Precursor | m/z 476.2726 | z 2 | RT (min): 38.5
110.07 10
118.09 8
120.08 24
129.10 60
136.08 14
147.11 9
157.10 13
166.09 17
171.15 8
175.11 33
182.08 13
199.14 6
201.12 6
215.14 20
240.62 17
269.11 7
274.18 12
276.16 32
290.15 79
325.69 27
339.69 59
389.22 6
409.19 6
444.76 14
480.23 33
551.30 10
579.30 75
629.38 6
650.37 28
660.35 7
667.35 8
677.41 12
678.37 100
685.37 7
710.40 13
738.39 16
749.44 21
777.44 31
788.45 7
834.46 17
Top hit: RDHAVVVGV (very strong)
Modified residues: none | Chemical formula: C41H70N14O12 | Theoretical neutral mass: 950.5298 Da | Bond coverage: 6 of 8 | Residues the ladder does not order: R1-H3
What each peak is:
  118.09 y1
  175.11 y2
  274.18 y3
  409.19 b3
  480.23 b4
  240.62 b4++
  579.30 b5
  290.15 b5++
  678.37 b6
  339.69 b6++
  777.44 b7
  389.22 b7++
  834.46 b8
  157.10 y2-H2O
  660.35 b6-H2O
  551.30 a5
  650.37 a6
  749.44 a7
  171.15 int. VV-CO
  199.14 int. VV
  110.07 immonium H

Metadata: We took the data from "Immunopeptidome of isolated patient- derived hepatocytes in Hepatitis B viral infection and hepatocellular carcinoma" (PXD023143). The sample comes from Homo sapiens. Experimental condition: extract: HLA-I bound peptides (immunoprecipitation). No protease was added before measurement. The spectra come from Orbitrap Fusion Lumos, and fragmentation was by HCD.